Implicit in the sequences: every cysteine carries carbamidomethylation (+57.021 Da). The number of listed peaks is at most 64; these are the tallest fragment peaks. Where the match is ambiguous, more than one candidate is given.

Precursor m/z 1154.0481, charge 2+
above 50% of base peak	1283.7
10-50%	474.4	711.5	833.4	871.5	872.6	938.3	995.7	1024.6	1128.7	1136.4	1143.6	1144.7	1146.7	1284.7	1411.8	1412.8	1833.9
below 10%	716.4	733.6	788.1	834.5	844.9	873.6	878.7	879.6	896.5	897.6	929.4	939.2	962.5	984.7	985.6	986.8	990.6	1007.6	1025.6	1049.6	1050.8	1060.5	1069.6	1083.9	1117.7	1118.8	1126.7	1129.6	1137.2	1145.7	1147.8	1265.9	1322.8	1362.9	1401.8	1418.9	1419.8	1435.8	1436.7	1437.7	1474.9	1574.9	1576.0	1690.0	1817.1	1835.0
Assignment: LGFDWNYKHPSEIMDEVAR [99%]
PTMs: none
Molecular formula: C104H151N27O31S
Bonds covered: 11 of 18
Protein match: Putative formate dehydrogenase SAV2309 (SAV2309, Q931G2)
Location: 739-757
Organism: Staphylococcus aureus
Residues whose order the peaks leave open: L1-F3, I13-D15, E16-R19
Ions assigned: 474.4 (y4), 833.4 (y7), 962.5 (y8), 1049.6 (y9), 1146.7 (y10), 1283.7 (y11), 1411.8 (y12), 1574.9 (y13), 788.1 (y13++), 844.9 (y14++), 938.3 (y15++), 995.7 (y16++), 896.5 (b7), 1024.6 (b8), 1474.9 (b12), 1833.9 (b15), 1128.7 (y10-H2O), 716.4 (b6-NH3), 879.6 (b7-NH3), 1007.6 (b8-NH3), 1143.6 (b9-H2O), 834.5 (y7 isotope), 897.6 (b7 isotope), 1025.6 (b8 isotope), 1144.7 (b9-H2O isotope), 1147.8 (y10 isotope), 1284.7 (y11 isotope), 1412.8 (y12 isotope), 1576.0 (y13 isotope), 1835.0 (b15 isotope)

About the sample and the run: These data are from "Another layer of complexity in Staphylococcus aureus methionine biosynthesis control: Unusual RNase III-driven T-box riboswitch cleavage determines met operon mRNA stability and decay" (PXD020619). This sample is of Staphylococcus aureus subsp. aureus str. Newman origin. Experimental condition: strain: Newman; material: cells; medium: chemically defined medium without methionine; treatment: methionine addition after methionine deprivation; dose: 10 mM methionine; time: 240 min after methionine addition; method: Orbitrap Elite, label-free. The protein sample was treated with trypsin for digestion. Fragment ions were generated by CID. MS2 resolution: low (0.5 m/z tolerance).